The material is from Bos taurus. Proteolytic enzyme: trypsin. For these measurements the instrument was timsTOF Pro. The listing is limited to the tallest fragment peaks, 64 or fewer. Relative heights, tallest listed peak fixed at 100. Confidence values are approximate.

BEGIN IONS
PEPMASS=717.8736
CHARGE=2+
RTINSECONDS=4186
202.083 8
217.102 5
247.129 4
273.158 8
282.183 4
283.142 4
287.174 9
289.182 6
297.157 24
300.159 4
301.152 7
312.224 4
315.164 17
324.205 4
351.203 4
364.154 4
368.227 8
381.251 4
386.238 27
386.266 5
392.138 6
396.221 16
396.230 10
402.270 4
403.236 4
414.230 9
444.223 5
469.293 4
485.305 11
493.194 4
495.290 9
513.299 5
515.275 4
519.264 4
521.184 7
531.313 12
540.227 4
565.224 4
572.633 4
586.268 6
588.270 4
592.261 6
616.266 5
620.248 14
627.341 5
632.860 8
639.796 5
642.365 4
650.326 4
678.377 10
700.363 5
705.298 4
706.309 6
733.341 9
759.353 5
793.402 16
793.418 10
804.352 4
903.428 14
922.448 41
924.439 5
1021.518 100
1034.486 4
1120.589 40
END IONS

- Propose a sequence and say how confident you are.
  GGSLVVEDFEIAAK
Confidence: 99%
Next best: nothing close

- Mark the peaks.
  * 1021.518 = y(9)
* 922.448 = y(8)
* 1120.589 = y(10)
* 386.238 = a(5)
* 297.157 = b(4)-H2O
* 315.164 = b(4)
* 793.402 = y(7)
* 396.221 = b(5)-H2O
* 531.313 = y(5)
* 485.305 = a(6)
* 678.377 = y(6)
* 414.230 = b(5)
* 495.290 = b(6)-H2O
* 202.083 = b(3)
* 521.184 = internal EDFE
* 289.182 = y(3)
* 513.299 = b(6)
* 402.270 = y(4)
* 312.224 = internal LVV